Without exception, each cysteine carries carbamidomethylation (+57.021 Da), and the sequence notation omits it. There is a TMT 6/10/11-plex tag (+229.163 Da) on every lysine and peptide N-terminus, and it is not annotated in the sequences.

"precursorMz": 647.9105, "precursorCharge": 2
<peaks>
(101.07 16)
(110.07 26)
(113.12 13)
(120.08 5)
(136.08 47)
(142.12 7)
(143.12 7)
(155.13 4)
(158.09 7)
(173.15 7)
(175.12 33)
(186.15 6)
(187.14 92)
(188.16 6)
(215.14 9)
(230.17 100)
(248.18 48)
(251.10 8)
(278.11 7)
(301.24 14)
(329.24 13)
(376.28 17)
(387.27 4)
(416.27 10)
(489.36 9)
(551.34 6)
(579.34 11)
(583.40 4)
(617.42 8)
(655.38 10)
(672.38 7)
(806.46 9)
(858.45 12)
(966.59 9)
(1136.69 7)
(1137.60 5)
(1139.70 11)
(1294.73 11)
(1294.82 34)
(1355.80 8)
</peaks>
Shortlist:
- VSYVQLK (very high, 99%)
Modifications: only the fixed ones; Monoisotopic mass: 1293.8062 Da; Mass error: +0.2 ppm; Share of listed intensity explained: 45%; Bond coverage: 6 of 6; Source protein: Desmoplakin (DSP, P15924); Protein's organism: Homo sapiens; Order taken from the database: none
Fragment assignments: [(101.07, "Q immonium"), (136.08, "Y immonium"), (230.17, "cleaved tag"), (301.24, "a1"), (329.24, "b1"), (376.28, "y1"), (416.27, "b2"), (489.36, "y2"), (551.34, "a3"), (579.34, "b3"), (617.42, "y3"), (806.46, "b5"), (966.59, "y6"), (1294.82, "prec")]

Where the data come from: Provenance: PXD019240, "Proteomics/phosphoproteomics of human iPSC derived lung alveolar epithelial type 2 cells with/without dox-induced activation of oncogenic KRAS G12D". The sample is from Homo sapiens. Conditions of this sample: strain: iPSC line with NKX2-1 GFP and SFTPC tdTomato reporters; material: iPSC-derived alveolar epithelial type 2 cells; genotype: doxycycline-inducible KRAS G12D in AAVS1; extract: whole proteome; tmt mix: doxycycline vs vehicle. Cleavage enzyme: trypsin. Source instrument: Q Exactive HF-X. Note that fragments of known charge are reported as if singly charged.